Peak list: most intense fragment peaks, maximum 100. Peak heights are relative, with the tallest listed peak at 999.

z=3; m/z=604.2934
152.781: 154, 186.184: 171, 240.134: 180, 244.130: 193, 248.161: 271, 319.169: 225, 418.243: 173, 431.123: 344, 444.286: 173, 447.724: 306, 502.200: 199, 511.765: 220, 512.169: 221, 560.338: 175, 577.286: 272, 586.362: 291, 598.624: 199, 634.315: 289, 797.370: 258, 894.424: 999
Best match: QGDM[Oxidation]VLEKPYSEATAR - 0.90
Calculated monoisotopic mass: 1809.8567 Da | Intensity explained: 56% | Cleavages seen: 5 of 15 | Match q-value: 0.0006 | Source protein: Mitochondrial inner membrane m-AAA protease component AFG3L2 (Afg3l2, Q8JZQ2) | Position in protein: 679-694 | Stretches of unproven order: Q1-E7, S11-E12, A13-R16
Annotation: internal ATA (244.130), y4 (418.243), b4-NH3 (431.123), y8++ (447.724), y9++ (511.765), precursor-NH3+++ (598.624), y6 (634.315), y7 (797.370), y8 (894.424)

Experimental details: Sample: Mus musculus. The proteins had been digested by trypsin. Data were collected with HCD fragmentation on Orbitrap Exploris 480.